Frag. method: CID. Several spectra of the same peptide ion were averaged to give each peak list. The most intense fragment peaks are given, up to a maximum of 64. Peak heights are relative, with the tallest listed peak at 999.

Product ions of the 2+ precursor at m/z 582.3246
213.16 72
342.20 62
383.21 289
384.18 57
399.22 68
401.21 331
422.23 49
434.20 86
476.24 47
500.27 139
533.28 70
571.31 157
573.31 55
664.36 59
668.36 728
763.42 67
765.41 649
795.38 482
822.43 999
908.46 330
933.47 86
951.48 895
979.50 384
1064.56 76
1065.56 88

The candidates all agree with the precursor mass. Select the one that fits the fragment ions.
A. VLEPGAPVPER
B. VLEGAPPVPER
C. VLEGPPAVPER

C fits best.

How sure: high, 99%
Peak assignments: {"213.16": "b2", "342.20": "b3", "383.21": "y7++", "384.18": "y3-NH3", "399.22": "b4", "401.21": "y3", "476.24": "y9++", "500.27": "y4", "571.31": "y5", "573.31": "parent-H2O++", "664.36": "b7", "668.36": "y6", "763.42": "b8", "765.41": "y7", "822.43": "y8", "933.47": "y9-H2O", "951.48": "y9", "1064.56": "y10", "1065.56": "y10 isotope"}